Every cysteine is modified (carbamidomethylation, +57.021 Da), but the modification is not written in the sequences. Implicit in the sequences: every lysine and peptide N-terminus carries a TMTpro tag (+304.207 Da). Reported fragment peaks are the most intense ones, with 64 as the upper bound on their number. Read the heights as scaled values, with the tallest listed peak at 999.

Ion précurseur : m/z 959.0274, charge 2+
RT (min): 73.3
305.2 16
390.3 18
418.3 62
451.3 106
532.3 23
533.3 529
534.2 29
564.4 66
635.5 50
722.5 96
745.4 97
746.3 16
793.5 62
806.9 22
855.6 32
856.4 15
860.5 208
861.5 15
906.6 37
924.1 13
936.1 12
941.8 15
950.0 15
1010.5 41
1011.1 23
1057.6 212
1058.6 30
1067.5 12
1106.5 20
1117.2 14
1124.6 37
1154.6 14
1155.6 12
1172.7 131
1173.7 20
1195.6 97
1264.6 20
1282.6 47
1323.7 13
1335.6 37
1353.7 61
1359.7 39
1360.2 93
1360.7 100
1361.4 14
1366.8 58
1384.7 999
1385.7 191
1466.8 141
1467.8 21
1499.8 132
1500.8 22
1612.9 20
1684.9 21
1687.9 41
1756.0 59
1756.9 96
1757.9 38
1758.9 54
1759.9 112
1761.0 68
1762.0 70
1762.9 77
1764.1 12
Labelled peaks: [(390.3, "a(1)"), (418.3, "b(1)"), (451.3, "y(1)"), (533.3, "b(2)"), (534.2, "b(2) isotope"), (564.4, "y(2)"), (635.5, "y(3)"), (722.5, "y(4)"), (745.4, "b(4)"), (746.3, "b(4) isotope"), (793.5, "y(5)"), (860.5, "b(5)"), (861.5, "b(5) isotope"), (1057.6, "y(7)"), (1058.6, "y(7) isotope"), (1106.5, "b(7)-H2O"), (1124.6, "b(7)"), (1172.7, "y(8)"), (1173.7, "y(8) isotope"), (1195.6, "b(8)"), (1264.6, "b(9)-H2O"), (1282.6, "b(9)"), (1335.6, "b(10)-H2O"), (1353.7, "b(10)"), (1366.8, "y(10)-H2O"), (1384.7, "y(10)"), (1385.7, "y(10) isotope"), (1466.8, "b(11)"), (1467.8, "b(11) isotope"), (1499.8, "y(11)"), (1500.8, "y(11) isotope")]
Sequences that fit:
#1 LDPDDTYASALK (prob. 99%)
Molecular formula: C73[13C]14H139N15[15N]4O28
Precursor error: +0.8 ppm
Explained intensity: 74%
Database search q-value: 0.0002
Precursor neutral mass: 1916.040 Da

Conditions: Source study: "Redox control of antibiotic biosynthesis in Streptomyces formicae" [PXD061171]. The sample was sourced from Streptomyces formicae. Cleaved with trypsin. Spectra were acquired by CID fragmentation; the instrument was Orbitrap Eclipse. Fragments were measured at unit resolution, so match them within 0.5 m/z.